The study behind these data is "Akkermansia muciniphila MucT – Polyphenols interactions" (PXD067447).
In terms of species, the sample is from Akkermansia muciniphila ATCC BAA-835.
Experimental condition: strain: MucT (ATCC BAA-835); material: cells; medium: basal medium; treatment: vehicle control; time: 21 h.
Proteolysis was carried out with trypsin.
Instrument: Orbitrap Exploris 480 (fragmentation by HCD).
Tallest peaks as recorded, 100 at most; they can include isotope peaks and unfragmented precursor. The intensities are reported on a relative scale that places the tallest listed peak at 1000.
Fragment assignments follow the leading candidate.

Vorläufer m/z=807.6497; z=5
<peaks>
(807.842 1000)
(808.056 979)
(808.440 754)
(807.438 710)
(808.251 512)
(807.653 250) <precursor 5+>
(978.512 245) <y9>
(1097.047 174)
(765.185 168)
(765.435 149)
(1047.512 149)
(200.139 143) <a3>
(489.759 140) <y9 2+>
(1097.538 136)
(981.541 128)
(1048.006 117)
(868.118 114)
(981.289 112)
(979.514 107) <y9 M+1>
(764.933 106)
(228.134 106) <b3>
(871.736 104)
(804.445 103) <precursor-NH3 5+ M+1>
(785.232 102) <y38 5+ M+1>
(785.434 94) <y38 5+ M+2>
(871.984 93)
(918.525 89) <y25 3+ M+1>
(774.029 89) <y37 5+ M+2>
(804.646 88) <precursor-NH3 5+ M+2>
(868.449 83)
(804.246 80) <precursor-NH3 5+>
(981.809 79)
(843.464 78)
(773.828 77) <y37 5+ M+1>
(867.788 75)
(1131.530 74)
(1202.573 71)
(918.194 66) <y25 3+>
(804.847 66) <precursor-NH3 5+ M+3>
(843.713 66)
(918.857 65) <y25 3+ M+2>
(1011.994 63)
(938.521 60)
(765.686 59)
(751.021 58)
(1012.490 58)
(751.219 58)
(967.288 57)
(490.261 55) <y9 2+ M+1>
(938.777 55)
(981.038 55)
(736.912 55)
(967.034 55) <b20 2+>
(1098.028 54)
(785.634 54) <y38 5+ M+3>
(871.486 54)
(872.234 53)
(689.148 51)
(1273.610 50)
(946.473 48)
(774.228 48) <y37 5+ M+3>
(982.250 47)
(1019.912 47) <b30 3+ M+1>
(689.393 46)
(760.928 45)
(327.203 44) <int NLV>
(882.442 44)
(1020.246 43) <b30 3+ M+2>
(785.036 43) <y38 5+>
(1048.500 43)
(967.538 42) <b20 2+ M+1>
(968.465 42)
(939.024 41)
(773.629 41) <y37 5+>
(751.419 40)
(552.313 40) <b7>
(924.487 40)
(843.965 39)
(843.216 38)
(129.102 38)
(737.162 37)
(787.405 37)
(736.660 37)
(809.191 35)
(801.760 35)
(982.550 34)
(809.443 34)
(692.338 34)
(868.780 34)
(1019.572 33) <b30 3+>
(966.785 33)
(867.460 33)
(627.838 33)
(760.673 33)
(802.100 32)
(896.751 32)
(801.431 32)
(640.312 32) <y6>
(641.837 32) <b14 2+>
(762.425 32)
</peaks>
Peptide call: LGGGPAVIHGTANHPNLVARLEIVADKNKIPLQHEAAGR
Conf.: 0.90
Mods: none | Matched intensity: 24% | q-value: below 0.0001 | Protein match: Peptidase M42 family protein (Amuc_0537, B2UP05) | Position in protein: 257-295 | Precursor neutral mass: 4033.212 Da | Order taken from the database: G4-V7, I8-H14, P15-R20, L21-I30, P31-Q33, H34-R39